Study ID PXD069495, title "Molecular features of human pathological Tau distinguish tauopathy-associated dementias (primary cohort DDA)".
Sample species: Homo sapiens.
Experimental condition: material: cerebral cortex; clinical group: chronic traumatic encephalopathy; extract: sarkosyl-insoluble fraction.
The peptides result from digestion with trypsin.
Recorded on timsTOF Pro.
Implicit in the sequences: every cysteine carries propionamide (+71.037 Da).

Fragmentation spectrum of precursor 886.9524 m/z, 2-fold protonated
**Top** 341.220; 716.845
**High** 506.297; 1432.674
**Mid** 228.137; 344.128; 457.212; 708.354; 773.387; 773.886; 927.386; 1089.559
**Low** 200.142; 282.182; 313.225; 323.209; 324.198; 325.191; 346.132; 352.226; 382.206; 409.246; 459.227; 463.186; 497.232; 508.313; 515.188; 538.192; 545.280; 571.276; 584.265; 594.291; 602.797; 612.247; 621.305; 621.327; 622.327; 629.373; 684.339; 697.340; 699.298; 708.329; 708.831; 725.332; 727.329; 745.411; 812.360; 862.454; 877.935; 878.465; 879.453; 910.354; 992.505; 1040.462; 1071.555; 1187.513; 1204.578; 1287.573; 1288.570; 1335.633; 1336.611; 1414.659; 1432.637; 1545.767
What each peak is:
  409.25 y3 +YVK
  506.30 y4 +P
  621.33 y5 +D
  708.35 y6 +S
  878.47 y8 +GL
  992.51 y9 +N
  1089.56 y10 +P
  545.28 y10(2+)
  1204.58 y11 +D
  602.80 y11(2+)
  1335.63 y12 +M
  1432.67 y13 +P
  716.85 y13(2+)
  1545.77 y14 +I
  773.39 y14(2+)
  228.14 b2 +NL
  341.22 b3 +I
  684.34 b6 +PMD
  1071.56 y10-H2O
  594.29 y11-NH3(2+)
  1414.66 y13-H2O
  708.33 y13-NH3(2+)
  323.21 b3-H2O
  324.20 b3-NH3
  200.14 a2
  313.23 a3
  877.94 parent-H2O(2+)
  344.13 int(PMD)
  457.21 int(IPMD)
  463.19 int(SDPY)
  584.27 int(PNGLSD)
  612.25 int(PMDPNG)
  773.89 y14(2+) iso1
Best candidate: NLIPMDPNGLSDPYVK [0.99]
Calculated mass: 1771.8815 Da; Bond coverage: 11 of 15; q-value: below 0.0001; Observed mass: 1771.890 Da; Residues whose order the peaks leave open: N1-L2, G9-L10, Y14-K16